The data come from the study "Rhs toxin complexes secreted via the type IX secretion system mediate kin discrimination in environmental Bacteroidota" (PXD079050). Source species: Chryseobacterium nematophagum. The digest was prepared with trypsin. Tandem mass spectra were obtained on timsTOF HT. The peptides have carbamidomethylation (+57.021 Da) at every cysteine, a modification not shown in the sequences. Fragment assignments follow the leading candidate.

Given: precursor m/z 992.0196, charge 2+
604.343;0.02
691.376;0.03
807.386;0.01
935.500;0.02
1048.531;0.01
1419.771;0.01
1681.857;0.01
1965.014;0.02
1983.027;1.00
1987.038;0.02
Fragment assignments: y_5 at 604.343; y_6 at 691.376; b_7 at 807.386; y_8 at 935.500; b_10 at 1048.531; y_13 at 1419.771; y_15 at 1681.857; prec at 1983.027
Candidates, best first:
1. TSIFDKDAGIMLSPNFVK - 90%
PTMs: none
Molecular formula: C90H143N21O27S
Calculated mass: 1982.0183 Da
Mass error: +3.2 ppm
Bond coverage: 6 of 17
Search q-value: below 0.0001
From protein: Glyceraldehyde-3-phosphate dehydrogenase (gap, A0A3M7L5I1)
Residues: 292-309
Taxon: Chryseobacterium nematophagum